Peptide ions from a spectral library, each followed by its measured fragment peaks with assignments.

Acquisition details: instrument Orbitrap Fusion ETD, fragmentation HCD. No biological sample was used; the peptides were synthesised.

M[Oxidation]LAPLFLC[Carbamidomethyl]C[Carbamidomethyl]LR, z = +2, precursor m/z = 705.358
119.8370 3
141.1016 2
169.1331 3
175.1185 4 y1
178.2171 2
183.1485 3 int. PL-CO
189.1264 2
197.1281 5 b2-CH4SO
205.1219 2
211.1437 3 int. PL
217.1337 2
233.1315 16 a2
240.1331 5
243.1164 2 b2-H2O
250.1557 2
253.0889 2
261.1263 44 b2
261.1539 2
268.1648 10 b3-CH4SO
314.1538 3 b3-H2O
332.1631 38 b3
358.2123 2 int. PLF
364.1870 1
448.2321 2 y3
492.2592 4
539.7802 11 y8++
552.2968 2
560.8010 3
569.3030 2
569.8062 6
570.7529 14
575.2964 4 y9++
608.2609 7 y4
636.8317 2
648.8129 2
664.8462 2
665.3555 2
673.3574 2 prec-CH4SO++
677.3460 2
721.3475 9 y5
868.4159 14 y6
981.4992 5 y7
987.5307 2
1061.5209 2 y8-NH3
1078.5525 100 y8
1149.5912 17 y9
Chance of being right: 99%

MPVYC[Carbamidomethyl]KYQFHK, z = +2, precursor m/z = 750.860
104.0527 14 imm M
110.0706 11 imm H
112.1914 6
118.8107 7
129.1025 28 y1-H2O
169.1334 12 int. PV-CO
178.2123 42
197.1284 18 int. PV
201.1042 15 a2
229.0995 12 b2
284.1707 13 y2
310.1623 11 b3-H2O
328.1683 64 b3
336.1552 12
360.1927 10 int. PVY
383.6395 9
496.7352 9
677.8057 10 b10++
685.3354 100 y10++
686.3694 16
686.8154 11
722.3651 18 y5
741.8620 17 prec-H2O++
850.4594 15 y6
1010.4874 42 y7
1173.5538 59 y8
1272.6198 14 y9
1369.6250 12
1387.6631 11
Chance of being right: 99%

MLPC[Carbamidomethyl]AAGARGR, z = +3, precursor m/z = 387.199
104.0528 8 imm M
115.0864 3
129.1019 2
133.0434 1 imm C(cam)
172.1152 18
175.1179 2 y1
197.1282 2
217.1364 44 a2
230.0952 6 int. PC[Carbamidomethyl]-CO
232.1393 2 y2
238.1180 1
245.1312 4 b2
258.0896 7 int. PC[Carbamidomethyl]
294.1720 2 y6++
305.8235 25 y9+++
322.6913 1
329.1265 3 int. PC[Carbamidomethyl]A
329.6899 14 y7++
401.1926 2 y8-NH3++
409.7051 39 y8++
412.7288 4
437.2177 1
449.2234 3
449.7189 8 y9-NH3++
458.2314 100 y9++
499.2701 3 y5-NH3
502.2744 2
514.7731 5 y10++
516.2950 2 y5
570.3123 4 y6-NH3
587.3369 2 y6
641.3489 5 y7-NH3
658.3746 4 y7
662.2993 2
758.3643 1
759.3578 3
801.3767 5 y8-NH3
802.3702 1 y8-NH3 13C
818.4053 4 y8
Chance of being right: 99%

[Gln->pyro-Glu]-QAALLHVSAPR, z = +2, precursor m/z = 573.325
110.0713 13 imm H
120.0802 4
129.1015 5
130.0854 1
147.1114 2
147.4051 2
147.4177 3
147.4358 1
175.1183 6 y1
178.2137 5
193.4703 1
199.1437 1
199.1800 2
209.1386 2 int. HV-CO
211.1425 1
215.1380 2
223.1543 2 int. LH-CO
237.1332 5 int. HV
243.1331 1
251.1496 4 int. LH
255.1441 6 y2-NH3
257.1664 1
272.1715 12 y2
288.2022 2
333.6870 69 y6++
339.2022 32 a4
343.2065 9 y3
350.2181 2 int. LHV
354.5241 1
367.1970 44 b4
367.3147 1
390.2289 28 y7++
395.2066 1 int. HVSA
430.2401 66 y4
446.7702 9 y8++
452.2874 2 a5
480.2798 9 b5
482.2892 10 y9++
527.0770 1
529.3082 72 y5
541.3098 2
544.7386 2
545.2398 2
554.2943 1
564.3220 12 prec-H2O++
589.3452 13 a6
615.3806 1
617.3397 38 b6
619.3223 1
649.3436 1 y6-NH3
666.3668 100 y6
666.4988 2
688.4117 4 a7
716.4077 14 b7
779.4509 36 y7
779.5721 1
789.3969 2
790.3906 2
803.4394 5 b8
856.4686 5 b9-H2O
869.4797 3
874.4850 4
903.4617 1
1033.5973 4
Chance of being right: 99%